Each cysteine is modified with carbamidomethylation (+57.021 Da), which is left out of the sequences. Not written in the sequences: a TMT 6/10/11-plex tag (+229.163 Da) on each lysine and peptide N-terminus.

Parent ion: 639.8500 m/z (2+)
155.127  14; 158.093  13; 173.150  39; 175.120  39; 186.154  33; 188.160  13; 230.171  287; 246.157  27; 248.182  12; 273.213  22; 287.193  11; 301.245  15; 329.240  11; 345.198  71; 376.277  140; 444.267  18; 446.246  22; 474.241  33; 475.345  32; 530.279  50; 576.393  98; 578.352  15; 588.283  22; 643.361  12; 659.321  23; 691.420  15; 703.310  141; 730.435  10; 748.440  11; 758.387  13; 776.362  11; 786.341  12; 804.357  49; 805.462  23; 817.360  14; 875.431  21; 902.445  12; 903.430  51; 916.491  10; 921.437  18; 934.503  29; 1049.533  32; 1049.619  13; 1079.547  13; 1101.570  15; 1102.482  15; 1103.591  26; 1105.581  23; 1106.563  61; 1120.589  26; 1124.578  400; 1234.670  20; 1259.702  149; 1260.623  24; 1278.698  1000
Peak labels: intact tag at 230.171, b1 at 345.198, y1 at 376.277, a2 at 446.246, b2 at 474.241, y2 at 475.345, y3 at 576.393, b3 at 588.283, y4 at 691.420, b4 at 703.310, a5 at 776.362, b5-18 at 786.341, b5 at 804.357, y5 at 805.462, a6 at 875.431, b6 at 903.430, y6-18 at 916.491, y6 at 934.503, precursor at 1278.698
First choice: DENDTVK
Match probability: 99%
Alternative assignments: none
Modifications: only the fixed ones | Bond coverage: 6 of 6 | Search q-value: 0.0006 | Protein: Thiol peroxidase (tpx, Q0K6X1) | Protein positions: 138-144 | Precursor neutral mass: 1277.685 Da | Order not fixed by the main ion series: none

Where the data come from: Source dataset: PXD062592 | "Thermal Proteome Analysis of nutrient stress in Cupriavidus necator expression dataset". The origin of the sample is Cupriavidus necator H16. The digest was prepared with trypsin. Measurements were performed with Q Exactive as the instrument. Note that fragments of known charge are reported as if singly charged.